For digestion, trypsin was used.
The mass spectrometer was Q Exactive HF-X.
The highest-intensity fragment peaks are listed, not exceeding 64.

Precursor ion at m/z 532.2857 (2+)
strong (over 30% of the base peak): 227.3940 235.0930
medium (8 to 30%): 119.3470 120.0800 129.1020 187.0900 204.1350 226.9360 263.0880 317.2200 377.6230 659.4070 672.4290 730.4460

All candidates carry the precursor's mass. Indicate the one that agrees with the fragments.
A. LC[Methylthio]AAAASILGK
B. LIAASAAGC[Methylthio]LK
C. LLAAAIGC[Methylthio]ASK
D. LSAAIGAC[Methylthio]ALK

Pick A, LC[Methylthio]AAAASILGK. Looking at matched b and y ions, we get 5 for A, 0 for B, 0 for C and 0 for D.

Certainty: high
Labelled peaks: 235.0930: a2 | 730.4460: y8 | 263.0880: b2 | 317.2200: y3 | 204.1350: y2 | 659.4070: y7 | 129.1020: y1-H2O